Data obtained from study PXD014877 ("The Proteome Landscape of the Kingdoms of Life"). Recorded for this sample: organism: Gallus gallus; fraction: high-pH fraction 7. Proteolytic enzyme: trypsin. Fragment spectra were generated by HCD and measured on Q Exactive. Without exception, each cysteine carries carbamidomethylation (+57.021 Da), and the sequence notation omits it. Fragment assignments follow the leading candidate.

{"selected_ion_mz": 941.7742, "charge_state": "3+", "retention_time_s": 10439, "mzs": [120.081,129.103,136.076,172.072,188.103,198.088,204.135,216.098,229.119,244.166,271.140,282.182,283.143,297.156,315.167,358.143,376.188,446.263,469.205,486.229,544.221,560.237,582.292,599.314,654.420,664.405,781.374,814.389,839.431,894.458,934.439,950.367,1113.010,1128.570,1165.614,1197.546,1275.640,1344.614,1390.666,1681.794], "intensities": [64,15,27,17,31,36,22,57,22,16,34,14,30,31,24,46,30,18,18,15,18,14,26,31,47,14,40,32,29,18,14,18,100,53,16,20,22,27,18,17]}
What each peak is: {"y2 +GK": 204.135, "y4 +LE": 446.263, "y7 +GYD": 781.374, "y8 +I": 894.458, "y10 +PH": 1128.570, "y11 +F": 1275.640, "y12 +D": 1390.666, "y14 +YQ": 1681.794, "y15²⁺ +W": 934.439, "y18²⁺ +PME": 1113.010, "b2 +NT": 216.098, "b3 +V": 315.167, "b5 +GN": 486.229, "b6 +I": 599.314, "y1-H2O": 129.103, "b2-H2O": 198.088, "b3-H2O": 297.156, "b5-NH3": 469.205, "b6-NH3": 582.292, "a2": 188.103, "int(GN)": 172.072, "int(DL)": 229.119, "int(VGN)": 271.140, "int(PME)": 358.143, "int(PMEW)": 544.221, "imm. F": 120.081, "imm. Y": 136.076}
Possible peptides:
* NTVGNIPMEWYQDFPHIGYDLEGK [0.99]
Mods: none
Formula: C129H183N31O39S
Theoretical neutral mass: 2822.3010 Da
Error: -0.1 ppm
Explained intensity: 73%
Bond coverage: 13 of 23
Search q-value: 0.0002
Protein: Ribosome biogenesis protein BOP1 (BOP1, A0A8V0XXH1)
Residues: 214-237
Taxon: Gallus gallus
Order not fixed by the main ion series: N1-T2, G4-N5, P7-E9, Y11-Q12, P15-H16, G18-D20, L21-E22, G23-K24